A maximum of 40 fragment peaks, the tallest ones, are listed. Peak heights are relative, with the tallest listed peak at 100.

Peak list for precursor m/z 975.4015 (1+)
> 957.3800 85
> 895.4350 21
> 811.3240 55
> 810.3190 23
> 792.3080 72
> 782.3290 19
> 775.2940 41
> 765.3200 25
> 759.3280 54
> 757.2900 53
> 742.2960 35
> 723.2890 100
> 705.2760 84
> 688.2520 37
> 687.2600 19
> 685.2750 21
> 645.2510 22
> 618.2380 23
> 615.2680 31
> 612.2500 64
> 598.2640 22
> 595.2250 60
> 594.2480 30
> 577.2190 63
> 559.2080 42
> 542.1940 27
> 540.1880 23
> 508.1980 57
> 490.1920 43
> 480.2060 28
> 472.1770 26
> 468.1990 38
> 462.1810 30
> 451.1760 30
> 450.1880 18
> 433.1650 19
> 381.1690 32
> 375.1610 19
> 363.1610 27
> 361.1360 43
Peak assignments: b(4) = 361.14, y(3)-H2O = 363.16, y(3) = 381.17, y(4)-H2O = 450.19, y(4)-NH3 = 451.18, y(4) = 468.20, a(5) = 480.21, b(5)-H2O = 490.19, b(5) = 508.20, b(6)-H2O = 577.22, b(6) = 595.23, y(5)-NH3 = 598.26, y(5) = 615.27, y(6)-NH3 = 685.28, b(7)-H2O = 705.28, b(7) = 723.29, y(7)-NH3 = 742.30, y(7) = 759.33, a(8) = 782.33, b(8)-H2O = 792.31, b(8) = 810.32, prec-H2O = 957.38
Proposed sequence: SEGSFSQSF
Estimated probability: 0.99
Alternative assignments: none
Elemental formula: C42H58N10O17
Mass error: -4.0 ppm
Cleavages seen: 6 of 8
Taxon: Homo sapiens

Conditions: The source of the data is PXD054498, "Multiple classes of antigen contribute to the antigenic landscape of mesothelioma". Species sampled: Homo sapiens. The sample: material: pleural effusion cells; clinical group: epithelioid malignant pleural mesothelioma; extract: HLA class I peptides (W6/32 immunoprecipitation). Was there a digestion step? No, the peptides were measured without protease treatment. The data come from Bruker Daltonics timsTOF series.